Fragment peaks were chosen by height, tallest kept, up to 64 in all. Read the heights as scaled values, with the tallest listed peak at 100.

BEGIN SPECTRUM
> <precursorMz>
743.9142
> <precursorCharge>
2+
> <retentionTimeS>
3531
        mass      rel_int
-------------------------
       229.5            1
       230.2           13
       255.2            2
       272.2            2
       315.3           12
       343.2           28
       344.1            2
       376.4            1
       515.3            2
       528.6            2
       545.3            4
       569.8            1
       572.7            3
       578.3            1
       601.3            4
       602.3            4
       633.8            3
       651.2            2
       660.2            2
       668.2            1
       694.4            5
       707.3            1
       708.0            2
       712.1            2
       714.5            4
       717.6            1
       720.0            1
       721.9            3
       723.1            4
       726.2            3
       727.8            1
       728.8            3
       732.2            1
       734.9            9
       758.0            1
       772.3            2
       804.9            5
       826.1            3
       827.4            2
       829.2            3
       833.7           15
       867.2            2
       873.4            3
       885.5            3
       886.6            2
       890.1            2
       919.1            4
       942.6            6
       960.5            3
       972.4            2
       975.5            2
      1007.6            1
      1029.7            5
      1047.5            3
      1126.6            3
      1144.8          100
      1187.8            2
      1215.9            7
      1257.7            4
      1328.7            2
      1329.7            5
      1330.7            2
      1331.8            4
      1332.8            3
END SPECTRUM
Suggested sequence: (tmt)-LPSSTK(ac)SGWPR
Assignment confidence: high
Modified residues: a TMT 6/10/11-plex tag on the N-terminus and acetylation on K6; Molecular formula: C64[13C]4H108N17[15N]O19; Monoisotopic mass: 1485.8143 Da; Matched intensity: 52%; Protein match: E3 ubiquitin-protein ligase Jade-2 (JADE2, Q9NQC1); Protein's organism: Homo sapiens; Order not shown by the fragments: S3-K6, S7-W9, P10-R11
Annotation: 1144.8 (y10+) | 343.2 (b1+) | 315.3 (a1+) | 734.9 (precursor-H2O++) | 1215.9 (b9+) | 942.6 (y8-H2O+) | 1047.5 (y9+) | 1126.6 (y10-H2O+) | 885.5 (b6+) | 1187.8 (a9+)

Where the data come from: This sample is of Homo sapiens origin. Experimental condition: material: cells; health: high grade serous ovarian cancer; extract: acetyl-lysine peptide enrichment (acetylome); multiplexed conditions: cell line pairs (platinum-sensitive and resistant), carboplatin 8 h, 24 h or vehicle, plus bridge channel. Digestion enzyme: trypsin. Fragmentation was carried out by CID, with Orbitrap Fusion as the instrument. The fragment scans are low resolution (about ±0.5 m/z).